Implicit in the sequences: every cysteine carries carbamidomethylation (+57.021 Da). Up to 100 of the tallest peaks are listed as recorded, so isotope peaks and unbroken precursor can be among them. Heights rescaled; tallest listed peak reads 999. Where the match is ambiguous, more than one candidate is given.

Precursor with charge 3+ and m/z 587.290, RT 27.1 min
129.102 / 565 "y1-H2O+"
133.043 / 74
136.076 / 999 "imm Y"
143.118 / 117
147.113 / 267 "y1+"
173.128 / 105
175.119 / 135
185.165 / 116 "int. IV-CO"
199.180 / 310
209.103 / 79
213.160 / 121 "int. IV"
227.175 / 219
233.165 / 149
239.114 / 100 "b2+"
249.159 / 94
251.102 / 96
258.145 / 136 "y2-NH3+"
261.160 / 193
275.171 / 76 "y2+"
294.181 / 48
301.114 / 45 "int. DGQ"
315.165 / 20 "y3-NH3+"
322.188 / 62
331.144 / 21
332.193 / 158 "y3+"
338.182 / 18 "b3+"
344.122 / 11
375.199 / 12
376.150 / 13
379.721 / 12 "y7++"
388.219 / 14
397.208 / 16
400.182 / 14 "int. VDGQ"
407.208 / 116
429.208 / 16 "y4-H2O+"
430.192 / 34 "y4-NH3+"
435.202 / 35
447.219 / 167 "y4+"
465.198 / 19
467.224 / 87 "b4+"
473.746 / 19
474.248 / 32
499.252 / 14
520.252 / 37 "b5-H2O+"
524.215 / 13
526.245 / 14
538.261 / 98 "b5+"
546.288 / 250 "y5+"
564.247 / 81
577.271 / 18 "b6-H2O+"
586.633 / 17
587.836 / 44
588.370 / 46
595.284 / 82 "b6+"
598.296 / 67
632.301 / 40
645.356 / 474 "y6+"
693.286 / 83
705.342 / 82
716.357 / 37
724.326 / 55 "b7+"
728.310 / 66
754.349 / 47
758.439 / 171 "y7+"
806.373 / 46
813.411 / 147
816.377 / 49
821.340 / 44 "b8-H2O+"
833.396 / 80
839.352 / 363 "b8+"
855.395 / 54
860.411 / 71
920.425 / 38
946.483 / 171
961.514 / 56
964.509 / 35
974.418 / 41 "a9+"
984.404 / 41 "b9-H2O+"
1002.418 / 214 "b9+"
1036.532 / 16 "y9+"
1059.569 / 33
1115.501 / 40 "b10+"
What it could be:
  HTVEAGEDYIVVDGQK | 99%
Modified residues: none
Formula: C76H118N20O28
Monoisotopic mass: 1758.8424 Da
Matched intensity: 59%
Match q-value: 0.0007
Precursor neutral mass: 1758.848 Da

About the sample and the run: The peptides result from digestion with trypsin. Instrument: Q Exactive HF.